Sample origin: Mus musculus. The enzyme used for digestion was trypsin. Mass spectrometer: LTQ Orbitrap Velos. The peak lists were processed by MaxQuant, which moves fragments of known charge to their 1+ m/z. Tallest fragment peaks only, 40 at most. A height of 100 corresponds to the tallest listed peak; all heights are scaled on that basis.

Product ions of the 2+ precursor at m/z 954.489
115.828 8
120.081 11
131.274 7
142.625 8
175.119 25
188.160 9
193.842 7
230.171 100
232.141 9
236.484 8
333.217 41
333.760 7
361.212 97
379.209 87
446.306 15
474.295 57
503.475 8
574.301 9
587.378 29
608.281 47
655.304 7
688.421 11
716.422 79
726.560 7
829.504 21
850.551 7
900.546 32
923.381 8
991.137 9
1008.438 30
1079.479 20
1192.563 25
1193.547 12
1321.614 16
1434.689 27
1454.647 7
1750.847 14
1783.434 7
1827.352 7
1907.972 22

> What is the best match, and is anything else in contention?
1) (+229.16)-MILEIAPTSDNDFGR: 99%

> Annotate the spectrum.
175.119 y1 | 232.141 y2 | 379.209 y3 | 608.281 y5 | 1008.438 y9 | 1079.479 y10 | 1192.563 y11 | 1321.614 y12 | 1434.689 y13 | 361.212 b1 | 474.295 b2 | 587.378 b3 | 716.422 b4 | 829.504 b5 | 900.546 b6 | 333.217 a1 | 446.306 a2 | 1907.972 precursor | 120.081 immonium F | 230.171 cleaved tag

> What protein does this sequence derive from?
Neural cell adhesion molecule 2 (Ncam2, O35136), residues 458 to 472.

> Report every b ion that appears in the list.
b1, b2, b3, b4, b5 and b6.

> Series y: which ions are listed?
y1, y2, y3, y5, y9, y10, y11, y12 and y13.